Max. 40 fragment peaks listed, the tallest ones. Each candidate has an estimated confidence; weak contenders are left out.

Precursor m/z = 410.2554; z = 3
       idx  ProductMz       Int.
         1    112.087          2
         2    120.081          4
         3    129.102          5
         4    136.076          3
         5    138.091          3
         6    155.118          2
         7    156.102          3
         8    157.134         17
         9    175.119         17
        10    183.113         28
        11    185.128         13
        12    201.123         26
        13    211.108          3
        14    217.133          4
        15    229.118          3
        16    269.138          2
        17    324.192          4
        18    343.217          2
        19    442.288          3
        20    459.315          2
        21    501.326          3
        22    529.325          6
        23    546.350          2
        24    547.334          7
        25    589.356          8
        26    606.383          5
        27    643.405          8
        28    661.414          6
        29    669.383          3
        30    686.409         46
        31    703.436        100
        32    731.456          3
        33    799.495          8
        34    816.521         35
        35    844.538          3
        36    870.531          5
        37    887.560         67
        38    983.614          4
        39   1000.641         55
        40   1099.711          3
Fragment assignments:
imm R-NH3	112.087
imm F	120.081
internal LA-CO	157.134
y1	175.119
internal LA	185.128
a2	201.123
b2-H2O	211.108
b2	229.118
b3-H2O	324.192
y3-NH3	442.288
y3	459.315
internal PFKR	529.325
y4-NH3	589.356
y4	606.383
y5-NH3	686.409
y5	703.436
y6-NH3	799.495
y6	816.521
y7-NH3	870.531
y7	887.560
y8-NH3	983.614
y8	1000.641
y9	1099.711
Sequences that fit:
* EVLALPFKRR (high, 99%)
Modifications: none; Mass error: -0.7 ppm; Explained intensity: 84%; Cleavages seen: 8 of 9; Protein match: Integrator complex subunit 9 (INTS9, Q9NV88); Precursor neutral mass: 1227.744 Da

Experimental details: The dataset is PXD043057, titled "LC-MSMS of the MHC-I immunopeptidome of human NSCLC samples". Taxon: Homo sapiens. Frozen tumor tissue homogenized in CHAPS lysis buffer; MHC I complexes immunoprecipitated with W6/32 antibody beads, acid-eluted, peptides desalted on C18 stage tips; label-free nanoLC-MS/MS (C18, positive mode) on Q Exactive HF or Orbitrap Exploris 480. Sample details: material: lung tumor tissue; clinical group: non-small cell lung carcinoma; extract: MHC class I immunoprecipitation (W6/32), eluted peptides. There was no protease digestion in this experiment.